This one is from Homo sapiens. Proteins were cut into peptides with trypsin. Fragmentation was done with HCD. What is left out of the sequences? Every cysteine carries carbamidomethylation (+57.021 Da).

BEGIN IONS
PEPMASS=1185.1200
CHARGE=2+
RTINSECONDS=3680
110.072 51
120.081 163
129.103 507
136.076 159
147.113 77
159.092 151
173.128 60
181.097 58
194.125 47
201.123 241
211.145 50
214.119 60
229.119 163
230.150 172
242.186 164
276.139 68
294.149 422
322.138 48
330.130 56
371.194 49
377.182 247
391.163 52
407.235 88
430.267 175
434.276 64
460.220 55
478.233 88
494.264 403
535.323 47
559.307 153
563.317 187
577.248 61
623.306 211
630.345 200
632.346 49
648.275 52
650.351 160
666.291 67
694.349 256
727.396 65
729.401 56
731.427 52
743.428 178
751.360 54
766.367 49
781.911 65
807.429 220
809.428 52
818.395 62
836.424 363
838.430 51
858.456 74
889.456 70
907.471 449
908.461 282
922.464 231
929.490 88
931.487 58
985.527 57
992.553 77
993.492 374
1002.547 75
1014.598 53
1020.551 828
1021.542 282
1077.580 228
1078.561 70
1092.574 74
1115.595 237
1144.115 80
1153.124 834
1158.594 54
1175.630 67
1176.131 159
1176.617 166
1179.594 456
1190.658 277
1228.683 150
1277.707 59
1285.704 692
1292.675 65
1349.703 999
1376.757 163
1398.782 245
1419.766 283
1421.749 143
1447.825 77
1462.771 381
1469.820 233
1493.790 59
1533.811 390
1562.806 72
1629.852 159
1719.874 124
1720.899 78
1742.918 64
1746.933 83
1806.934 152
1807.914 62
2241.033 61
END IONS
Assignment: LKGYTSWAIGLSVADLAESIM(ox)K [almost certain]
Molecular formula: C107H173N25O33S
Explained intensity: 79%
Bonds covered: 18 of 21
Protein's organism: Homo sapiens
Observed mass: 2368.225 Da
Order not shown by the fragments: L1-K2, G3-T5
Explained peaks: 129.103 y1-H2O, 136.076 Imm-Y, 147.113 y1, 159.092 Imm-W, 173.128 int LS-CO, 201.123 int LS, 229.119 int DL, 230.150 y2-CH4SO, 242.186 b2, 276.139 y2-H2O, 294.149 y2, 322.138 int GYT, 371.194 int ADLA, 407.235 y3, 430.267 y4-CH4SO, 494.264 y4, 535.323 a5, 559.307 y5-CH4SO, 563.317 b5, 623.306 y5, 630.345 b12-H2O^2, 632.346 b6-H2O, 650.351 b6, 694.349 y6, 743.428 y7-CH4SO, 781.911 b15^2, 807.429 y7, 836.424 b7, 858.456 y8-CH4SO, 889.456 b8-H2O, 907.471 b8, 922.464 y8, 929.490 b18-H2O^2, 992.553 a9, 993.492 y9, 1002.547 b9-H2O, 1020.551 b9, 1077.580 b10, 1092.574 y10, 1115.595 y11-CH4SO, 1153.124 parent-CH4SO^2, 1176.131 parent-H2O^2, 1176.617 parent-NH3^2, 1179.594 y11, 1190.658 b11, 1228.683 y12-CH4SO, 1277.707 b12, 1285.704 y13-CH4SO, 1292.675 y12, 1349.703 y13, 1376.757 b13, 1398.782 y14-CH4SO, 1462.771 y14, 1469.820 y15-CH4SO, 1533.811 y15, 1562.806 b15, 1719.874 y16, 1746.933 b17, 1806.934 y17